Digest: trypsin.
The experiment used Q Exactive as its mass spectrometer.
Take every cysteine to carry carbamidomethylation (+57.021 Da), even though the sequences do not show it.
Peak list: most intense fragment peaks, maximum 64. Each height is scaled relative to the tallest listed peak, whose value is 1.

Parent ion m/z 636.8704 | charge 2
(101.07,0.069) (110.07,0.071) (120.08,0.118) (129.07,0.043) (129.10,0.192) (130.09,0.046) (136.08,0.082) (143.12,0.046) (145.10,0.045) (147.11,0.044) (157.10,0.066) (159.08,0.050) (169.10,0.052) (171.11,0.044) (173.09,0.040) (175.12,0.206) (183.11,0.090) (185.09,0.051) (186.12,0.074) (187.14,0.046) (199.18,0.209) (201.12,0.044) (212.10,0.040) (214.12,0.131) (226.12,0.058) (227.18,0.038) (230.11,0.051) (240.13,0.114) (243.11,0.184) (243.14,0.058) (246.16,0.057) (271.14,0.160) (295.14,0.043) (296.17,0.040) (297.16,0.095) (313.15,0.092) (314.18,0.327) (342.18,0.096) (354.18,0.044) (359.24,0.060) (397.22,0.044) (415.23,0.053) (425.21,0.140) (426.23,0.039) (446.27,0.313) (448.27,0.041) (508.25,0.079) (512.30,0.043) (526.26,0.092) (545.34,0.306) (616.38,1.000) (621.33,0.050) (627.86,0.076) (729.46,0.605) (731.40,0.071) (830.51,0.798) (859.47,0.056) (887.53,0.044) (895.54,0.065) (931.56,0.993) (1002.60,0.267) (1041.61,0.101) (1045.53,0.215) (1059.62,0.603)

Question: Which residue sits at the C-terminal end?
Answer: R, that is, arginine.

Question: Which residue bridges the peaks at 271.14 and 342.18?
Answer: Delta = 71.04; match: alanine (A) (residue mass 71.04).

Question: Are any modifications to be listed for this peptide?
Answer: No, none.

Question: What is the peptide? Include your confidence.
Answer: GGVGATTIAVSLAR [firm, 99%]

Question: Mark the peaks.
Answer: 101.07 [internal-GA-CO]; 129.07 [internal-GA]; 129.10 [internal-GV-CO]; 143.12 [internal-AV-CO]; 145.10 [internal-AT-CO]; 157.10 [internal-GV]; 171.11 [internal-AV]; 173.09 [internal-AT]; 175.12 [y1]; 183.11 [internal-SL-H2O]; 186.12 [a3]; 201.12 [internal-SL]; 212.10 [internal-GAT-H2O]; 214.12 [b3]; 230.11 [internal-GAT]; 243.14 [a4]; 246.16 [y2]; 271.14 [b4]; 314.18 [a5]; 342.18 [b5]; 359.24 [y3]; 425.21 [b6-H2O]; 446.27 [y4]; 526.26 [b7-H2O]; 545.34 [y5]; 616.38 [y6]; 627.86 [precursor-H2O²⁺]; 729.46 [y7]; 830.51 [y8]; 931.56 [y9]; 1002.60 [y10]; 1041.61 [y11-H2O]; 1059.62 [y11]

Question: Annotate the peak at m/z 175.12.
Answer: m/z 175.12 is labelled y1, which refers to the last residue (R), charge 1+.